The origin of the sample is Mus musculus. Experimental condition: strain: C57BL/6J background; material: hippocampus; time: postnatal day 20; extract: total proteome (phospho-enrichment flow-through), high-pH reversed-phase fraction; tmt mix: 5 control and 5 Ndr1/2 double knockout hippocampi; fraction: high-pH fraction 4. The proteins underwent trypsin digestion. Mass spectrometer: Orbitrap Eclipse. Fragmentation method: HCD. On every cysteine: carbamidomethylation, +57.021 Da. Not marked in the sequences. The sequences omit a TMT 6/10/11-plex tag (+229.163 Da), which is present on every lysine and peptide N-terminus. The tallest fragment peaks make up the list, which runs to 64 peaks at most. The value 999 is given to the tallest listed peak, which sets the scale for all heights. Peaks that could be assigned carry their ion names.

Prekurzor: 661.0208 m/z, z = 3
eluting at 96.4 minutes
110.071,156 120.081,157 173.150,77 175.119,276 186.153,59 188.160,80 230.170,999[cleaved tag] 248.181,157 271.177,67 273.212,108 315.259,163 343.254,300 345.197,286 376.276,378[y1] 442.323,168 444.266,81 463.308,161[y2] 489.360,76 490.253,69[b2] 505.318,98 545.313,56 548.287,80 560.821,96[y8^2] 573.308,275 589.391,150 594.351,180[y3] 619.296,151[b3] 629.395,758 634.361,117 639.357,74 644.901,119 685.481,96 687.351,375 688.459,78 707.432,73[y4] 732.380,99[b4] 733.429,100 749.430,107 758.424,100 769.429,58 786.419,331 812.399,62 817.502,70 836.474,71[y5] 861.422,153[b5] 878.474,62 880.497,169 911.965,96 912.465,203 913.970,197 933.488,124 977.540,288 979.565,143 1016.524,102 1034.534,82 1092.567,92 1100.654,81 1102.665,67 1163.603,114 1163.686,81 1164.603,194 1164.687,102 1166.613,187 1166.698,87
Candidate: MEELEAGRELMSK
ID confidence: fairly high
Calculated mass: 1980.0426 Da; Error: -1.0 ppm; Cleavages seen: 9 of 12; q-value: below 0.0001; Species: Mus musculus; Precursor neutral mass: 1980.041 Da; Order not shown by the fragments: M1-E2, A6-R8